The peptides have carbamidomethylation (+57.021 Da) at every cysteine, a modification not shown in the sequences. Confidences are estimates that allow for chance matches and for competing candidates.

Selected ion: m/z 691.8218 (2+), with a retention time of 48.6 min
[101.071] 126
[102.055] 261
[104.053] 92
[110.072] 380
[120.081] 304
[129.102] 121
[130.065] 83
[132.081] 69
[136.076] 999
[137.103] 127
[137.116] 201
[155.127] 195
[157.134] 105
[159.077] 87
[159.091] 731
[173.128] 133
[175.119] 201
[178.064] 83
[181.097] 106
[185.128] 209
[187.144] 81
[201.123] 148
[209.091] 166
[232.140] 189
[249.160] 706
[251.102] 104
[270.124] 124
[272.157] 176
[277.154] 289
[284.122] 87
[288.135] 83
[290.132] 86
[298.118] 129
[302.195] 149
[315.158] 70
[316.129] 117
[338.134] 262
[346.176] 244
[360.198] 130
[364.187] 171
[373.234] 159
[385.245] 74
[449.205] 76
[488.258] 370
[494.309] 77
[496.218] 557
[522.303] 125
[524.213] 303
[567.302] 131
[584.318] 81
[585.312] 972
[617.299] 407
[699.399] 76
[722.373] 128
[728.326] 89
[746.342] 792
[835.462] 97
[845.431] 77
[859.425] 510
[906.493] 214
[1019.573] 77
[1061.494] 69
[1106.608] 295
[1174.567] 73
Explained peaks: 101.071 (Imm-Q), 102.055 (Imm-E), 159.091 (Imm-W), 175.119 (y1+), 181.097 (a2+), 209.091 (b2+), 232.140 (y2+), 338.134 (b3+), 360.198 (y3+), 488.258 (y4+), 496.218 (a4+), 524.213 (b4+), 617.299 (y5+), 728.326 (y6-H2O+), 746.342 (y6+), 859.425 (y7+)
Proposed sequence: [-17.0265]-QPEWLEEQQGR
Probability: 0.99
Close rivals: none found
Modifications: cyclisation to pyroglutamate on the N-terminus
Precursor mass error: +2.0 ppm
Backbone bonds with an ion: 9 of 10
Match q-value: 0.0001
Protein's organism: Homo sapiens
Precursor neutral mass: 1381.629 Da

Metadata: Derived from Homo sapiens. The sample: strain: HEK293T; material: nuclear extract pull-down; extract: mononucleosome pull-down, in-gel digest; bait: H2AK119ub1 mononucleosome and unmodified H2A mononucleosome mixed. Proteolysis was carried out with trypsin. The spectra come from Q Exactive, and fragmentation was by HCD.